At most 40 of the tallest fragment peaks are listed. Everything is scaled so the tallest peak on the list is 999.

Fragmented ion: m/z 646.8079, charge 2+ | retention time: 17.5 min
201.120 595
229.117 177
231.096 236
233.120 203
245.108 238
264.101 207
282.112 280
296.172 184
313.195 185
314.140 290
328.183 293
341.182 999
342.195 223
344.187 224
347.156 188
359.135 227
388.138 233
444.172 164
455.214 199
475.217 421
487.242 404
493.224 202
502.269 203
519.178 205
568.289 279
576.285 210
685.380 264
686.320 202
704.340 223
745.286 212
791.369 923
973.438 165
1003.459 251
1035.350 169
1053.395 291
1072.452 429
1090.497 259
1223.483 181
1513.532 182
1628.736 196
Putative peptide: DIVM[+15.9949]TQSPDSLA
Match confidence: almost certain
PTMs: oxidation on M4; Mass error: +3.6 ppm; Share of listed intensity explained: 37%; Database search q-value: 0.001; Protein: Immunoglobulin kappa variable 4-1 (IGKV4-1, P06312); Position in protein: 21-32; Organism: Homo sapiens; Residues whose order the peaks leave open: D1-I2, P8-D9, L11-A12
Explained peaks: b7 at 791.369; a2 at 201.120; b10-H2O at 1072.452; b4 at 475.217; b3 at 328.183; b10 at 1090.497; b9 at 1003.459; b6 at 704.340; b5 at 576.285; y5 at 502.269; b6-H2O at 686.320; b2 at 229.117

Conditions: The sample was prepared from Homo sapiens. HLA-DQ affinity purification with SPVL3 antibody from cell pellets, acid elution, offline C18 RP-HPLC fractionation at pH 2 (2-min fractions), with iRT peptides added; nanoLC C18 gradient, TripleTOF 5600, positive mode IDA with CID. Recorded for this sample: run type: fraction series; strain: IHW09093; material: HLA-homozygous B lymphoblastoid cells; medium: RPMI with 15% fetal bovine serum and sodium pyruvate; extract: HLA-DQ-bound peptides (SPVL3 antibody affinity eluate); fraction: RP-HPLC fraction 19. These peptides were analyzed without prior protease digestion. Spectra were acquired on TripleTOF 5600.